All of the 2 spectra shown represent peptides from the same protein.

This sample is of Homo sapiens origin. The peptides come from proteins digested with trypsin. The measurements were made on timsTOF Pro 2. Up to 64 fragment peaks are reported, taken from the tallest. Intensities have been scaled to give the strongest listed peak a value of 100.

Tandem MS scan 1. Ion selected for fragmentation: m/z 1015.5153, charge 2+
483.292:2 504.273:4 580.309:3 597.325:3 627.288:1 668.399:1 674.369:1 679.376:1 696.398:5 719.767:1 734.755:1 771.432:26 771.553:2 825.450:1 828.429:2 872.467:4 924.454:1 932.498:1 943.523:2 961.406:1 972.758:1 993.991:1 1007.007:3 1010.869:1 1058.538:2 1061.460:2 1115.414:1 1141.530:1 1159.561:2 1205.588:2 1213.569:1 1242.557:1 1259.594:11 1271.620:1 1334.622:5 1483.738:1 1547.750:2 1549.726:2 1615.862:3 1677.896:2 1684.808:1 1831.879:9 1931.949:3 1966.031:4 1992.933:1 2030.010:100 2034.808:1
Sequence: VVGQVNVEM[Oxidation]DATPGIDLTR
Posterior probability: 99%
Runners-up: none
Fragment assignments:
m/z 483.29: b5
m/z 504.27: y4
m/z 580.31: b6-NH3
m/z 597.33: b6
m/z 679.38: b7-NH3
m/z 696.40: b7
m/z 771.43: y7
m/z 825.45: b8
m/z 872.47: y8
m/z 943.52: y9
m/z 1007.01: precursor-NH3²⁺
m/z 1058.54: y10
m/z 1141.53: b11-NH3
m/z 1205.59: y11
m/z 1242.56: b12-NH3
m/z 1259.59: b12
m/z 1334.62: y12
m/z 1483.74: y14-CH4SO
m/z 1547.75: y14
m/z 1831.88: y17
m/z 2030.01: precursor

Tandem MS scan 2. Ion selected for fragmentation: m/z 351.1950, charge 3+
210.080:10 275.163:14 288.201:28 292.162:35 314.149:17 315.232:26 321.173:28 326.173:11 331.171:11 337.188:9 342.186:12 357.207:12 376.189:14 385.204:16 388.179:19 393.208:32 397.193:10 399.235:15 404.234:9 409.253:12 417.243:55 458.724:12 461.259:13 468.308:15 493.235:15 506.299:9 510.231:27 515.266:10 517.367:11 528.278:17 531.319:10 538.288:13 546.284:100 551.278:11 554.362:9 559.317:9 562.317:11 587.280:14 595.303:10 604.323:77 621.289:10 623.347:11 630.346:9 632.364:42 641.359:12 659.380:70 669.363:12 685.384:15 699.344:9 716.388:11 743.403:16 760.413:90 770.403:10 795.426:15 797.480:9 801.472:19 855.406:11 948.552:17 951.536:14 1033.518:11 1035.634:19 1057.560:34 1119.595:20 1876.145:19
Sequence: YKTIEELR
Posterior probability: 99%
Runners-up: none
Fragment assignments:
m/z 288.20: y2
m/z 292.16: b2
m/z 376.19: b3-NH3
m/z 393.21: b3
m/z 399.24: y3-H2O
m/z 417.24: y3
m/z 506.30: b4
m/z 528.28: y4-H2O
m/z 546.28: y4
m/z 641.36: y5-H2O
m/z 659.38: y5
m/z 743.40: y6-NH3
m/z 760.41: y6

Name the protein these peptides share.
Keratin, type I cytoskeletal 13 (KRT13, P13646).

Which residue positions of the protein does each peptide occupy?
YKTIEELR (156-163), VVGQVNVEMDATPGIDLTR (254-272).

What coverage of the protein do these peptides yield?
Of 458 residues, they cover 27 (6%).